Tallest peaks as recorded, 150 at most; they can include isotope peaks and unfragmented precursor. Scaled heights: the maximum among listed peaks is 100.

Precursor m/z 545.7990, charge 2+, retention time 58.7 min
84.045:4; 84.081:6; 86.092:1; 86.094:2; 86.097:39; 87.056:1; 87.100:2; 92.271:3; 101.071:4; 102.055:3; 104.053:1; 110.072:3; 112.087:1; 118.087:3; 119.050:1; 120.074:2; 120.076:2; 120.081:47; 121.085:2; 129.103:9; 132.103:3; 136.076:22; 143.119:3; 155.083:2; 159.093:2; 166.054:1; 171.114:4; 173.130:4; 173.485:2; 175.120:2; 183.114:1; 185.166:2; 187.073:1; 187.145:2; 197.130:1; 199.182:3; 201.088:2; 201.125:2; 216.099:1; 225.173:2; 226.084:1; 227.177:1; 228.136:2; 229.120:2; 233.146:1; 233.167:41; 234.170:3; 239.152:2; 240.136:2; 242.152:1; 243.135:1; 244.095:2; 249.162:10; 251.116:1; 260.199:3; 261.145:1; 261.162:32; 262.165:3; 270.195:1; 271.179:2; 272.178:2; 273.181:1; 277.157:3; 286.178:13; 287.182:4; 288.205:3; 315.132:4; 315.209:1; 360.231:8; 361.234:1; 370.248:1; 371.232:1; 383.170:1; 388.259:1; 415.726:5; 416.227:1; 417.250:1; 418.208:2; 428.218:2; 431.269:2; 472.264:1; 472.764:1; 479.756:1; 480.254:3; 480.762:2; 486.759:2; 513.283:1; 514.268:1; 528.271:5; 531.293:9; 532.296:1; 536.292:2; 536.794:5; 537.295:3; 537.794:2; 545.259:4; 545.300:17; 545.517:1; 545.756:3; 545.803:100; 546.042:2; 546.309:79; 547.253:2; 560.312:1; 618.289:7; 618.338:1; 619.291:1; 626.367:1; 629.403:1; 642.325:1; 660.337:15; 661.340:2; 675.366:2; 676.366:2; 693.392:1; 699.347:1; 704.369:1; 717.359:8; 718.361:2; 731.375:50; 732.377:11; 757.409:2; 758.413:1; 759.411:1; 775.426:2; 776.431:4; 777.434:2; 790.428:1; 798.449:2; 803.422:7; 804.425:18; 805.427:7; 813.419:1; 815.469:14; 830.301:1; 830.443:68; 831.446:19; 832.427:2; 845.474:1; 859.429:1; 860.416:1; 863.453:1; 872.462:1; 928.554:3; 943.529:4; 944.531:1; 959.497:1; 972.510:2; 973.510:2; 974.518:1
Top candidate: FLVAENERL (prob. 0.99)
PTMs: none | Chemical formula: C49H79N13O15 | Theoretical neutral mass: 1089.5819 Da | Matched intensity: 67% | Bonds covered: 8 of 8 | Protein match: Nuclear receptor-binding factor 2 (NRBF2, Q96F24) | Protein positions: 184-192 | Species: Homo sapiens | Measured neutral mass: 1089.583 Da | Order not fixed by the main ion series: none
Peak labels: 84.045 = E-H2O immonium, 86.097 = L/I immonium, 87.056 = N immonium, 87.100 = L/I immonium M+1, 102.055 = E immonium, 112.087 = R-NH3 immonium, 120.081 = F immonium, 121.085 = F immonium M+1, 132.103 = y1, 143.119 = int. VA-CO, 171.114 = int. VA, 201.088 = int. AE, 216.099 = int. EN-CO, 226.084 = int. EN-H2O, 233.167 = a2, 234.170 = a2 M+1, 244.095 = int. EN, 261.162 = b2, 262.165 = b2 M+1, 270.195 = y2-H2O, 271.179 = y2-NH3, 288.205 = y2, 315.132 = int. AEN, 360.231 = b3, 361.234 = b3 M+1, 415.726 = y7++, 416.227 = y7++ M+1, 417.250 = y3, 431.269 = b4, 472.264 = y8++, 480.254 = b8++, 513.283 = y4-H2O, 514.268 = y4-NH3, 531.293 = y4, 532.296 = y4 M+1, 536.794 = precursor-H2O++, 537.295 = precursor-H2O++ M+1, 537.794 = precursor-H2O++ M+2, 545.803 = precursor++, 546.309 = precursor++ M+1, 560.312 = b5, 642.325 = y5-H2O, 660.337 = y5, 661.340 = y5 M+1, 731.375 = y6, 732.377 = y6 M+1, 813.419 = y7-NH3, 830.443 = y7, 831.446 = y7 M+1, 943.529 = y8, 944.531 = y8 M+1, 959.497 = b8
Probably co-isolated: YLGEQIQKL [z=2] - 260.199 = y2, 277.157 = b2, 388.259 = y3, 629.403 = y5, 704.369 = b6, 815.469 = y7, 832.427 = b7, 928.554 = y8

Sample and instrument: Sample source (organism): Homo sapiens. The sample: run type: fraction series; strain: SK-N-MC expressing HLA-A*02:01; material: cells; health: Ewing sarcoma; treatment: interferon gamma; dose: 100 IU/mL; time: 24 h; extract: HLA class I peptides (bb7.2 immunoprecipitation); fraction: 10. Digestion enzyme: none used. Fragment spectra were generated by HCD and measured on Orbitrap Fusion.